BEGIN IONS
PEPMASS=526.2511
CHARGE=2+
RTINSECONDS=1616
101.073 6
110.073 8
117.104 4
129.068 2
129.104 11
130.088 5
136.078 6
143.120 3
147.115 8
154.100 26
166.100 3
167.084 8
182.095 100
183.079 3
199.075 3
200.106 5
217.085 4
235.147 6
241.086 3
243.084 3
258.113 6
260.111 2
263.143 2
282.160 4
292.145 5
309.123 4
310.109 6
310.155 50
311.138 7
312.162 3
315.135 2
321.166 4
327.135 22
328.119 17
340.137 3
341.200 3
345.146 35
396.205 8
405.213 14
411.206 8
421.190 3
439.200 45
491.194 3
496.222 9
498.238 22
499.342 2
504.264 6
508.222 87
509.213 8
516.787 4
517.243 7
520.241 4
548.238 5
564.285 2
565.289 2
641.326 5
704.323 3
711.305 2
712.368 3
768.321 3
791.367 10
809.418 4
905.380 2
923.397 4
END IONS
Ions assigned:
imm. Q 101.07
imm. H 110.07
y1-H2O 129.10
y1-NH3 130.09
imm. Y 136.08
y1 147.12
b2 243.08
y5++ 321.17
b3 340.14
y3 341.20
y7++ 405.21
y4 504.26
parent-H2O++ 517.24
a5 520.24
b5 548.24
y5 641.33
b6 711.31
y6 712.37
b7 768.32
y7 809.42
b8 905.38
Candidate sequences:
* [Gln->pyro-Glu]-QMPAHYGHK	0.90
Modifications: cyclisation to pyroglutamate on the N-terminus; Molecular formula: C47H66N14O12S; Calculated monoisotopic mass: 1050.4705 Da; Share of listed intensity explained: 17%; Bonds covered: 7 of 8; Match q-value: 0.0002; Order not shown by the fragments: Q1-M2

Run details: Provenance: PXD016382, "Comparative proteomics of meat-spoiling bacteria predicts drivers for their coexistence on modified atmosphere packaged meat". Digestion: trypsin. Acquisition: HCD on Q Exactive HF-X.